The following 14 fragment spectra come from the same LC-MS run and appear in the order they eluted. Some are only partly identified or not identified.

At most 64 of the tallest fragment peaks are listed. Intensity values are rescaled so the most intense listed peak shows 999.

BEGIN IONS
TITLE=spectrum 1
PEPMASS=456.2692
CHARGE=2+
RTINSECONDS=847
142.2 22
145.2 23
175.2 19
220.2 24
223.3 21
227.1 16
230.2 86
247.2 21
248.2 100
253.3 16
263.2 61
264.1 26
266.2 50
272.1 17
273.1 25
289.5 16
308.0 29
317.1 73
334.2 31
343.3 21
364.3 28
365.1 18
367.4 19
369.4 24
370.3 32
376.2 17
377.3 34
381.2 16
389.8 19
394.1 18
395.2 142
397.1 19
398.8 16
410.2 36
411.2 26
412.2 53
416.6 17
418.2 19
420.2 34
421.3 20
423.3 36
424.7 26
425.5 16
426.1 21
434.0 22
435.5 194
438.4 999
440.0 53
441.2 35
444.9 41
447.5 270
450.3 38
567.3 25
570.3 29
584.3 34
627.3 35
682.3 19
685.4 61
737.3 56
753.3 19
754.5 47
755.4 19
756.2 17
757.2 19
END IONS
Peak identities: -
Candidate sequences: none found

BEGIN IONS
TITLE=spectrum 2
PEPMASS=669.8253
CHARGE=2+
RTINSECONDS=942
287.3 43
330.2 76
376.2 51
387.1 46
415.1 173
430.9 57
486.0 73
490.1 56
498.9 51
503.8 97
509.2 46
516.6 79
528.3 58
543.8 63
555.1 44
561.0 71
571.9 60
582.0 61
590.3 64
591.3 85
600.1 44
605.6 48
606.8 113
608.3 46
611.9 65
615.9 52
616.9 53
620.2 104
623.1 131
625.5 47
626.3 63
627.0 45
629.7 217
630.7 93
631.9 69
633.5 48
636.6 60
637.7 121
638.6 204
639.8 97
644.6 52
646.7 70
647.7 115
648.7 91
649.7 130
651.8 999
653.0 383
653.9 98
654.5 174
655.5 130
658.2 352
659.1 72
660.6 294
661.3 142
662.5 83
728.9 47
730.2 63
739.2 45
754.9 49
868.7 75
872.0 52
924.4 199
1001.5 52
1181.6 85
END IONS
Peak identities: -
Candidate sequences: no reliable match

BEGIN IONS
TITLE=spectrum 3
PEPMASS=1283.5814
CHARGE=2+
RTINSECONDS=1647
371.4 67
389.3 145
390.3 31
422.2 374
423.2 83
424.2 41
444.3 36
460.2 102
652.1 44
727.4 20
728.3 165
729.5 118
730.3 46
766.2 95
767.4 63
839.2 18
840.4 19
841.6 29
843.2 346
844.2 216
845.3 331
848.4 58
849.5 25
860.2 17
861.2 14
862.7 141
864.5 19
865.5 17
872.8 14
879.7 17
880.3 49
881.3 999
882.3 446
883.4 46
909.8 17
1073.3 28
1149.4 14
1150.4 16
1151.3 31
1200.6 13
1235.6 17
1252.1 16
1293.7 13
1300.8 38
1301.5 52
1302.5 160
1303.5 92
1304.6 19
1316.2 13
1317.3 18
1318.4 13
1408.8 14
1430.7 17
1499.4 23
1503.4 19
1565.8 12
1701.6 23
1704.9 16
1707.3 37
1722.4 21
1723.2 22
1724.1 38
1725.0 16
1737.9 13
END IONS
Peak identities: -
Candidate sequences: not identified

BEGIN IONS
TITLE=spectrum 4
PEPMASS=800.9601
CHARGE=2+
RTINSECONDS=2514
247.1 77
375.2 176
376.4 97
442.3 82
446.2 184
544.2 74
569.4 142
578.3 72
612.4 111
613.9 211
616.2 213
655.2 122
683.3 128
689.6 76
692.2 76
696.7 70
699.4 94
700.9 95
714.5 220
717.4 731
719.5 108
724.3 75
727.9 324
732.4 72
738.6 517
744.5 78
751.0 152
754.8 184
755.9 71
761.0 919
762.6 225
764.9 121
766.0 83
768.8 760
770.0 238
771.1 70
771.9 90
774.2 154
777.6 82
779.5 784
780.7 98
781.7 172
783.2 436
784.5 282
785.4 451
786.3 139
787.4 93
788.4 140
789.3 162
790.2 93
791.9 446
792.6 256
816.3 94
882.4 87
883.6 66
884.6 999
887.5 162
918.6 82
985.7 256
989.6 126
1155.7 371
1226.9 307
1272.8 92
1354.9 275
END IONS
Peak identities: -
Candidate sequences: no reliable match

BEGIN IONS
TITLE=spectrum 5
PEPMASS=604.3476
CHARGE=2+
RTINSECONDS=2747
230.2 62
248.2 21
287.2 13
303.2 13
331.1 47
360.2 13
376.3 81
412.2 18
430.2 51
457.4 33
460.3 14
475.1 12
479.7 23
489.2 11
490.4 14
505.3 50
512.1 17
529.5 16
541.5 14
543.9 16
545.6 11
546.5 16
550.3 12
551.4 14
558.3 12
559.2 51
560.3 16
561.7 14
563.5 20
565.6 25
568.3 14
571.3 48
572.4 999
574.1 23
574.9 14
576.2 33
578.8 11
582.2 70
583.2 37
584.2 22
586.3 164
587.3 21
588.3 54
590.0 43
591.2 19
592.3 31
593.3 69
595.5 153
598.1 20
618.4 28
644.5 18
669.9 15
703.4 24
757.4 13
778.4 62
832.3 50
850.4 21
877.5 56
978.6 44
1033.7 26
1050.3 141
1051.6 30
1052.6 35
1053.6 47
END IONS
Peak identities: -
Candidate sequences: no confident match

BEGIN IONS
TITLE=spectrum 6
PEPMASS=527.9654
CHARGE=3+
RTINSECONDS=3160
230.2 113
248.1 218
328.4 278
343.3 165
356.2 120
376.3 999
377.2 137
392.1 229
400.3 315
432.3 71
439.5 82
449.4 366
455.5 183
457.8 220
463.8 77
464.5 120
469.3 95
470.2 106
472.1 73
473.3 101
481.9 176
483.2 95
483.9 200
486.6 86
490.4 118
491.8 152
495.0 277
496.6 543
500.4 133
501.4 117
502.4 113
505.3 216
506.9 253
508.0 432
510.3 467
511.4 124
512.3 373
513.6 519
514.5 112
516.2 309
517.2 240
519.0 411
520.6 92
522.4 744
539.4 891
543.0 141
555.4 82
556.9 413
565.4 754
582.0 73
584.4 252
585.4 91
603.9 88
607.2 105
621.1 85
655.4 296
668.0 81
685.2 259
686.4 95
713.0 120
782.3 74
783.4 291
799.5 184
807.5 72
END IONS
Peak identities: b3^2 at 343.3, y1 at 376.3, y1 13C at 377.2, b1 at 400.3, y5^2 at 449.4, y6^2 or b6-18^2 at 513.6, y2 at 539.4, b7^2 at 603.9
Candidate sequences:
- [TMT6plex]-K[Acetyl]REDGWYK[TMT6plex]	0.40

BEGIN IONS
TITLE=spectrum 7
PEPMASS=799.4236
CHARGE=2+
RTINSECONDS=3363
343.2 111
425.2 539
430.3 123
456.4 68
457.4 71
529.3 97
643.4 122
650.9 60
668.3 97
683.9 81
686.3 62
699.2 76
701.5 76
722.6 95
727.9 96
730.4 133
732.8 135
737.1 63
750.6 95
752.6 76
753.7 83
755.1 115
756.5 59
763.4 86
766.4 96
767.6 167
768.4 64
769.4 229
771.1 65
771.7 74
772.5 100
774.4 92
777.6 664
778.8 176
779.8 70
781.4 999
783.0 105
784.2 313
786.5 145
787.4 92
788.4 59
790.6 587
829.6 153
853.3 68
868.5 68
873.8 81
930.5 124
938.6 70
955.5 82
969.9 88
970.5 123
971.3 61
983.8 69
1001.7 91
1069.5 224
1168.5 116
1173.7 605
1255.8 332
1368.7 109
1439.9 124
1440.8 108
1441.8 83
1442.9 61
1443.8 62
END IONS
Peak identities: -
Candidate sequences: no reliable match

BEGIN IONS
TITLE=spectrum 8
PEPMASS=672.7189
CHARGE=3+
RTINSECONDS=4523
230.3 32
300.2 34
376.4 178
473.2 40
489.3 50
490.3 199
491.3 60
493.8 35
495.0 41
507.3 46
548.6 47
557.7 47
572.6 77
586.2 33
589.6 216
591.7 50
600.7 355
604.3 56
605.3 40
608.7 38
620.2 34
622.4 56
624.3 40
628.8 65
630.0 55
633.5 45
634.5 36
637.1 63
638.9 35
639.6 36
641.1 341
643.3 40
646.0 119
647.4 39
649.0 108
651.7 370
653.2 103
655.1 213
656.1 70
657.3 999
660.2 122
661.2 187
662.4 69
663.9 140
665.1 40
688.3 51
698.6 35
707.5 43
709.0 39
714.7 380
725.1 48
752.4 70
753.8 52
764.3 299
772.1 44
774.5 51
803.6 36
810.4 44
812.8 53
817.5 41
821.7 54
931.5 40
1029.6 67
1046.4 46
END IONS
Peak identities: y1 at 376.4, y2 at 490.3, y2 13C at 491.3, y3 at 589.6, b8^2 at 600.7, b10^2 at 714.7, b11^2 at 764.3, y5 at 817.5, b7 at 1029.6
Candidate sequences:
- [TMT6plex]-EVQTNDLK[Acetyl]EVVNK[TMT6plex]	0.65

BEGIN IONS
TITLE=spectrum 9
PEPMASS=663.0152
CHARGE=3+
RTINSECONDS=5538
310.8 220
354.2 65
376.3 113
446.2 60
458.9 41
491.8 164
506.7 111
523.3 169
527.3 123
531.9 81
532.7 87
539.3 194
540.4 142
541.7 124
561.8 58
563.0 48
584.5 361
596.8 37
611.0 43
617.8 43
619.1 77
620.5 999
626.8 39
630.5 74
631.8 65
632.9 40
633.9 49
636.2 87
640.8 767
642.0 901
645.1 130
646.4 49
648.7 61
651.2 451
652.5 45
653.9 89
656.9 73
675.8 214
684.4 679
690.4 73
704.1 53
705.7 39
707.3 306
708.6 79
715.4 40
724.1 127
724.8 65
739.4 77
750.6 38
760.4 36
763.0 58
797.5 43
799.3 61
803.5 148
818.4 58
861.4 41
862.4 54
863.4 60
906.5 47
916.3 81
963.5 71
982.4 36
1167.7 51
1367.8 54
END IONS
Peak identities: -
Candidate sequences: unknown

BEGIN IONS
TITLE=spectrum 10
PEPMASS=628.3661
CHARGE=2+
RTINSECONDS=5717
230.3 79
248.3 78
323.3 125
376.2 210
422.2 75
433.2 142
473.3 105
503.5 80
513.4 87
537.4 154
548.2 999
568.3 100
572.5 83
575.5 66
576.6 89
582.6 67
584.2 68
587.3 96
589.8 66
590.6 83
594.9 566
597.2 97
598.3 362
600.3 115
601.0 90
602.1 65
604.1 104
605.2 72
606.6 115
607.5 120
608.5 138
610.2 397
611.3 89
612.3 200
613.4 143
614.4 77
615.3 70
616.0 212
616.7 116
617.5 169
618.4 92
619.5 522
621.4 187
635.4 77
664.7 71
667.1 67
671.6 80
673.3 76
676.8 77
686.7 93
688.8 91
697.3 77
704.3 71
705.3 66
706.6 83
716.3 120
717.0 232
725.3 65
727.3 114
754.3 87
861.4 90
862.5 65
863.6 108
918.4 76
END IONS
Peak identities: -
Candidate sequences: not identified

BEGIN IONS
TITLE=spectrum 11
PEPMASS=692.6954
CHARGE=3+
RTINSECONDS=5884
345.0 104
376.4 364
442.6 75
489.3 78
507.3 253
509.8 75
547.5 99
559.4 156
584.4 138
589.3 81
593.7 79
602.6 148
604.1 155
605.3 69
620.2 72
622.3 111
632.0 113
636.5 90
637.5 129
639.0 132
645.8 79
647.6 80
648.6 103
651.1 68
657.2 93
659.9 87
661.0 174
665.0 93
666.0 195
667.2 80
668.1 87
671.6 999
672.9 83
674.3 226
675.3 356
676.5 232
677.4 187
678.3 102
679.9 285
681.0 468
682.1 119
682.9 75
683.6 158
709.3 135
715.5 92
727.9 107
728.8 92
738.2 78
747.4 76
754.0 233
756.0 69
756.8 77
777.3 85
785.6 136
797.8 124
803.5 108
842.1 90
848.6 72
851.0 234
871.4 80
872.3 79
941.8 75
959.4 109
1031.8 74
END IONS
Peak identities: y1 at 376.4, y2-18 at 489.3, y2 at 507.3, b7^2 at 509.8, b8^2 at 559.4, y3-17 at 605.3, y3 at 622.3, y9^2 at 668.1, b10-18^2 at 675.3, y4 at 709.3, b11^2 at 727.9, b12^2 at 785.6, b13-18^2 at 842.1, b13^2 at 851.0, b6 at 871.4, y6 at 959.4
Candidate sequences:
- [TMT6plex]-NEGVIEFVSYSDMK[TMT6plex]	0.90

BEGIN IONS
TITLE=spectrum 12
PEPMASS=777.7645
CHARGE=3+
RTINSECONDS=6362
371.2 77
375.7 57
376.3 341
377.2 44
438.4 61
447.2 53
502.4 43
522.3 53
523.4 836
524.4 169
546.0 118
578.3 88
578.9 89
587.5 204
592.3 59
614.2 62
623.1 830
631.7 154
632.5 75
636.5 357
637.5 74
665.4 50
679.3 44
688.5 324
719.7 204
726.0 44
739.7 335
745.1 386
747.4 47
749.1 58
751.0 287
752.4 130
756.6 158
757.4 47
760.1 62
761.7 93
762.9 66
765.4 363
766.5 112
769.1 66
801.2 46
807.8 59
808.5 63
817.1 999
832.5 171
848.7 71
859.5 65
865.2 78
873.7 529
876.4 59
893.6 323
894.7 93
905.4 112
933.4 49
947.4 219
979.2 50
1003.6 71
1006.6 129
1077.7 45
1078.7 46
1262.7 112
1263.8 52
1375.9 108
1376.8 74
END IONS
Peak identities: y1 at 376.3, y2 at 523.4, y2 13C at 524.4, y3 at 636.5, y3 13C at 637.5, y11^2 at 756.6, b14^2 at 848.7, b15^2 at 905.4, b8 at 1006.6, b11 at 1376.8
Candidate sequences:
- [TMT6plex]-M[Oxidation]DSLGAVSTRLGFDLFK[TMT6plex]	0.80

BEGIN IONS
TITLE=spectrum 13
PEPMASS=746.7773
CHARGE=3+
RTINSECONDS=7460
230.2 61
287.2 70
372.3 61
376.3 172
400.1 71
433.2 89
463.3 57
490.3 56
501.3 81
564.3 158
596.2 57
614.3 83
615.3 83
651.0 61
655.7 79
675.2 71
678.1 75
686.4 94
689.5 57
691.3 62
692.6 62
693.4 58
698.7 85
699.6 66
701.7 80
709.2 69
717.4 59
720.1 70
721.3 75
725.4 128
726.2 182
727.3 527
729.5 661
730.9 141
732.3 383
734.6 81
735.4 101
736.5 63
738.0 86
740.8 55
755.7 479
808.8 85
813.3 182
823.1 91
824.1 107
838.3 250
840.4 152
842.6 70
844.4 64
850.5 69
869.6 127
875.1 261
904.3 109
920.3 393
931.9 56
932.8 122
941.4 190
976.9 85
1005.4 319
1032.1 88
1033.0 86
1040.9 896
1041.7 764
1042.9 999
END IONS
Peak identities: -
Candidate sequences: unidentified

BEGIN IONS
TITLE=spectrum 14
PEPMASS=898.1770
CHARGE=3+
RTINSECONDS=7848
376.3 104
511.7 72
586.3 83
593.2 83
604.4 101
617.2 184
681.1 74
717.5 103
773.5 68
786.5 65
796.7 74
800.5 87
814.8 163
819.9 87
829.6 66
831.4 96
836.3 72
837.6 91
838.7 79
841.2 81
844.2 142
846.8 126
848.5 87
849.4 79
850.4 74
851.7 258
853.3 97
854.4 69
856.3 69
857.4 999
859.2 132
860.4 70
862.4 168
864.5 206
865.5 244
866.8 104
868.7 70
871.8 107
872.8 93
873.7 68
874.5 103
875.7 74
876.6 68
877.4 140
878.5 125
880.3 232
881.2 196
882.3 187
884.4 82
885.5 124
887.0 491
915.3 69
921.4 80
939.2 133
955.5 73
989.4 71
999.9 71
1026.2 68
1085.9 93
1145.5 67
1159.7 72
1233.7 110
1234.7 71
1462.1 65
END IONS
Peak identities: -
Candidate sequences: no peptide assigned

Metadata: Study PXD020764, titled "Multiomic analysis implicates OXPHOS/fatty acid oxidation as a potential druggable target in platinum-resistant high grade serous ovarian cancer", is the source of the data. Sample species: Homo sapiens. Paired high grade serous ovarian cancer cell lines taken from three patients before and after acquiring platinum resistance were treated with carboplatin (8 and 24 hours) or vehicle, in biological triplicate, and profiled by multiomics to find pathways linked to resistance. These runs are the acetylome of the cell lines, multiplexed as six TMT-10plex groups, each with a pooled bridge channel. The sample: material: cells; health: high grade serous ovarian cancer; extract: acetyl-lysine peptide enrichment (acetylome); multiplexed conditions: cell line pairs (platinum-sensitive and resistant), carboplatin 8 h, 24 h or vehicle, plus bridge channel. Peptides were produced with trypsin as the protease. Peptides were fragmented with CID and the spectra were recorded on Orbitrap Fusion. Fragments were measured at unit resolution, so match them within 0.5 m/z.